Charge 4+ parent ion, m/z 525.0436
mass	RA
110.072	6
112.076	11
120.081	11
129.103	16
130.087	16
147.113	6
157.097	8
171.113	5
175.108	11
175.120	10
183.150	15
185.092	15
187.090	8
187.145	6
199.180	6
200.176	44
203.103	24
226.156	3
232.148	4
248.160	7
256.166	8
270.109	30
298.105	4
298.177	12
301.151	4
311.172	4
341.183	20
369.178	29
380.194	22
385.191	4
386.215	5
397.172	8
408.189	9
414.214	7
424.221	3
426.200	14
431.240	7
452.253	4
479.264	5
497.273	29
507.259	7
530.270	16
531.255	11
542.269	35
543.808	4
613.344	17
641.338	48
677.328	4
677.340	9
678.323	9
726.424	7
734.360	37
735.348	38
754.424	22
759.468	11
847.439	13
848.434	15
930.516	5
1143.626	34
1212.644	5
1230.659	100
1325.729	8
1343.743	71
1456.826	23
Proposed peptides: {"RQEQVLLSGGVIQQETRR": "99%"}
Modified residues: none | Molecular formula: C87H153N31O29 | Monoisotopic mass: 2096.1450 Da | Precursor error: +0.1 ppm | Share of listed intensity explained: 43% | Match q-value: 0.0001 | From protein: Aspartyl/glutamyl-tRNA(Asn/Gln) amidotransferase subunit B (gatB, A0A086DQ38) | Species: Bacillus subtilis | Observed mass: 2096.145 Da | Residues whose order the peaks leave open: R1-E3, G10-V11, I12-R17
Matched peaks: 1230.66 = y11 | 1343.74 = y12 | 641.34 = b5 | 542.27 = b4 | 1143.63 = y10 | 1456.83 = y13 | 754.42 = b6 | 613.34 = a5 | 129.10 = int. GV-CO | 175.12 = y1 | 157.10 = int. GV | 1325.73 = y12-H2O | 414.21 = b3 | 726.42 = a6 | 1212.64 = y11-H2O | 386.22 = a3 | 930.52 = y7 | 543.81 = y9²⁺ | 301.15 = int. SGGV

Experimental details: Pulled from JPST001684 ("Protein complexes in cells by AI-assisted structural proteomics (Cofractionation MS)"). Origin (species): Bacillus subtilis subsp. subtilis str. 168. Sample conditions: strain: 168. Proteins were proteolysed with trypsin. Spectra from Q Exactive.